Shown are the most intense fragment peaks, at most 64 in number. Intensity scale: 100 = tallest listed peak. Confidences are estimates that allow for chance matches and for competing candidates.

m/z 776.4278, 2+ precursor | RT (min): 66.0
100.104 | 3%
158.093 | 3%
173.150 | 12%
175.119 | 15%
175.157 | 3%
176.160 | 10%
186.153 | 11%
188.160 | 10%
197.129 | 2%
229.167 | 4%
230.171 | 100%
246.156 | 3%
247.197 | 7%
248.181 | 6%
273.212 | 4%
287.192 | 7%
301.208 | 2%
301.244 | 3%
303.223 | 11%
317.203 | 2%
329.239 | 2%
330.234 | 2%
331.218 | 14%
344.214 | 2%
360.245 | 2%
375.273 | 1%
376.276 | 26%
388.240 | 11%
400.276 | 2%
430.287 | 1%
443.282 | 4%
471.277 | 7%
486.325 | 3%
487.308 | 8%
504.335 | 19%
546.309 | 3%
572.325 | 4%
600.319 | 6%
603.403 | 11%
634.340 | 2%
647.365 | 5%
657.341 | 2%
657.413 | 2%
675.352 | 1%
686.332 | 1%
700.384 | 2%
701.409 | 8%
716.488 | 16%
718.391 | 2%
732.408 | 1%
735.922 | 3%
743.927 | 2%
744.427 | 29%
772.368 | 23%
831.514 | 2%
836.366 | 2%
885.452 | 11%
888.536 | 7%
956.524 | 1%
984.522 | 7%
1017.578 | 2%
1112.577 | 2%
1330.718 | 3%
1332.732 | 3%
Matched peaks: y(1)+ +K(+229.16) 376.276, y(2)+ +Q 504.335, y(3)+ +V 603.403, y(4)+ +L 716.488, y(5)+ +D 831.514, y(6)+ +G 888.536, y(7)+ +E 1017.578, b(1)+ +(+229.16)-T 331.218, b(2)+ +G 388.240, b(6)+ 836.366, y(2)-H2O+ 486.325, y(2)-NH3+ 487.308, b(3)-CH4SO+ 471.277, b(4)-CH4SO+ 600.319, b(5)-CH4SO+ 657.341, b(6)-CH4SO+ 772.368, b(7)-CH4SO+ 885.452, b(8)-CH4SO+ 984.522, b(9)-CH4SO+ 1112.577, a(1)+ 303.223, a(2)+ 360.245, p-CH4SO++ 744.427, whole tag 230.171
Best candidate: (+229.16)-TGM(+15.99)EGDLVQK(+229.16)
Match probability: 0.99
Competing matches: none found
Modified residues: a TMT 6/10/11-plex tag on the N-terminus, oxidation on M3 and a TMT 6/10/11-plex tag on K10 | Monoisotopic mass: 1550.8380 Da | Backbone bonds with an ion: 9 of 9 | Organism: Emiliania huxleyi | Measured neutral mass: 1550.841 Da | Peptide ends: one end was not made by the enzyme

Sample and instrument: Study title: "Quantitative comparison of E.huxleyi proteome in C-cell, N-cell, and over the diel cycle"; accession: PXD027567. Sampled organism(s): Emiliania huxleyi. Quantitative TMT proteomics of whole-cell Emiliania huxleyi proteome over a 24 hour light/dark cycle, and comparing calcifying C-cells with non-calcifying N-cells. The design samples time points across the diel cycle. Proteins were proteolysed with trypsin. Spectra were recorded on Q Exactive HF using HCD fragmentation.